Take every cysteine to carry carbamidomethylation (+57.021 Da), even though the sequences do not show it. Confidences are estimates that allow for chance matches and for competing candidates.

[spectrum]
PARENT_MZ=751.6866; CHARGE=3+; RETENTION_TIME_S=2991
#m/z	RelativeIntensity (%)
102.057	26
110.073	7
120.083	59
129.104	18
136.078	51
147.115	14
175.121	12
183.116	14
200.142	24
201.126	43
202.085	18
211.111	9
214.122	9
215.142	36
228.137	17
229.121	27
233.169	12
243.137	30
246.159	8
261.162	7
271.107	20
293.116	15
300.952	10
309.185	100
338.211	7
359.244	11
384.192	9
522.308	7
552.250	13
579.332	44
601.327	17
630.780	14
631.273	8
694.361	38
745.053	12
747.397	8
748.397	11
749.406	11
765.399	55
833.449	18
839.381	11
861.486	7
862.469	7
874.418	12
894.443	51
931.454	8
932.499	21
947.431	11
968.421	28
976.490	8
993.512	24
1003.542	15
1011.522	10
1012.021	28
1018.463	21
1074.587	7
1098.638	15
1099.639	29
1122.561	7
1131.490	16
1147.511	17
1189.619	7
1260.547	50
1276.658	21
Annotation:
175.121: y1
246.159: y2
359.244: y3
522.308: y4
579.332: y5
694.361: y6
765.399: y7
894.443: y8
993.512: y9
1122.561: y10
839.381: b7
968.421: b8
1131.490: b9
976.490: y9-NH3
102.057: immonium E
120.083: immonium F
136.078: immonium Y
Candidate: FTDRFGDEYEVEADGYLAR (confident, 99%)
Mods: none
Molecular formula: C100H141N25O35
Theoretical neutral mass: 2252.0022 Da
Intensity explained: 35%
Protein match: Peptide deformylase (def, A0AAW9JU44)
Protein positions: 110-128
Taxon: Carnobacterium maltaromaticum
Neutral mass: 2252.038 Da
Residues the ladder does not order: F1-D7

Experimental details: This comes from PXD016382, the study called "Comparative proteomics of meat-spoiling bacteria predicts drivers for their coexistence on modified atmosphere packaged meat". Conditions of this sample: material: bacterial cells; medium: meat simulation medium; time: exponential growth phase. The digestion used trypsin. Fragmentation: HCD; instrument: Q Exactive HF-X.